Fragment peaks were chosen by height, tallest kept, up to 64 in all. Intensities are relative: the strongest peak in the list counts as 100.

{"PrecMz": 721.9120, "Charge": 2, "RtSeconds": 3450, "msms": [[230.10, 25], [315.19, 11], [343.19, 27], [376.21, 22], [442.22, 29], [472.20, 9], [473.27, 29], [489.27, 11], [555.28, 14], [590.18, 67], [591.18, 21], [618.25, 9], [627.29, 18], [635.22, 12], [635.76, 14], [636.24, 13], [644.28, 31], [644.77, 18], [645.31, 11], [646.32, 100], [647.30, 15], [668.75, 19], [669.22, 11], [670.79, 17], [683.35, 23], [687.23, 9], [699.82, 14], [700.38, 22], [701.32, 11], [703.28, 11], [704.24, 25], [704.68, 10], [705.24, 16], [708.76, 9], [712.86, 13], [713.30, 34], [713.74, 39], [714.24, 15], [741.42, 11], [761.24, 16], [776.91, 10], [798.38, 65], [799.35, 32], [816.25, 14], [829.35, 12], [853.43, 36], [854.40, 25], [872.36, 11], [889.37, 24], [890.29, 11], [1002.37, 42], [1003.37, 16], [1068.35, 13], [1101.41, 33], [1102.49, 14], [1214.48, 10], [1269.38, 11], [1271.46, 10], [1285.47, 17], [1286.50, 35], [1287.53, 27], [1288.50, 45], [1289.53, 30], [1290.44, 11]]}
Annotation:
376.21  y(1)
590.18  b(3)
591.18  b(3) iso1
627.29  y(3)
703.28  b(4)
713.30  parent-18^2+
713.74  parent-17^2+
798.38  b(5)-18
799.35  b(5)-18 iso1
816.25  b(5)
853.43  y(5)
854.40  y(5) iso1
Possible identities: {"(+229.16)-MNDILNHK(+229.16)": "85%"}
Mods: a TMT 6/10/11-plex tag on the N-terminus and a TMT 6/10/11-plex tag on K8; Molecular formula: C57[13C]8H109N15[15N]2O17S; Mass error: -1.6 ppm; Intensity explained: 28%; Bonds covered: 4 of 7; Stretches of unproven order: M1-D3, N6-H7

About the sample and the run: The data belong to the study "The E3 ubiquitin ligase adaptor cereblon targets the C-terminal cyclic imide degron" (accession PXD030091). Organisms in this study: Homo sapiens and Bos taurus. Sample details: strain: MM.1S; material: cells. Protease: trypsin. Fragmentation was carried out by CID, with Orbitrap Fusion Lumos as the instrument. Fragments were measured at unit resolution, so match them within 0.5 m/z.